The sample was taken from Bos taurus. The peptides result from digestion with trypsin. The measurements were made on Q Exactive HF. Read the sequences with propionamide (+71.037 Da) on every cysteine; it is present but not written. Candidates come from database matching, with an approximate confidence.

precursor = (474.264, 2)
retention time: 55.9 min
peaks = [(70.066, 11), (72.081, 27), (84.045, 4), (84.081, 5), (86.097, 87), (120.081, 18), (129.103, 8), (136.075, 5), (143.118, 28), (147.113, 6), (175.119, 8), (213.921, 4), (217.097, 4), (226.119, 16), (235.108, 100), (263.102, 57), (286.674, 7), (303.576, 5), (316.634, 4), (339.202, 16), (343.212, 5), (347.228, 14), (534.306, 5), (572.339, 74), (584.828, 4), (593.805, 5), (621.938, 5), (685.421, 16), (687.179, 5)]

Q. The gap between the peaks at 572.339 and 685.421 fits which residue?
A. Here the gap is 113.082, a match for leucine or isoleucine (L/I) with its residue mass of 113.084.

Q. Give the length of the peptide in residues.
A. The peptide is 8 residues long.

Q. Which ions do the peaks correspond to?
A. y1 (147.113), y3 (347.228), y5 (572.339), y5(2+) (286.674), y6 (685.421), y6(2+) (343.212), b2 (263.102), y1-H2O (129.103), a2 (235.108), int PQ (226.119), int LPQ (339.202), imm P (70.066), imm Q-NH3 (84.045), imm K-NH3 (84.081), imm L/I (86.097), imm F (120.081)

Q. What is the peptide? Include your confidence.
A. DFLPQLSK (prob. 0.95)

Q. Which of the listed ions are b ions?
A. b2.

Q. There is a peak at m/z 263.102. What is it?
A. m/z 263.102 is due to b2, that is, the first 2 residues (DF), charge 1+.

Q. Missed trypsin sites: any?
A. No site was missed.

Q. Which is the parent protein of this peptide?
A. TBC1 domain family member 9B (TBC1D9B, A7MBG5), residues 648 to 655.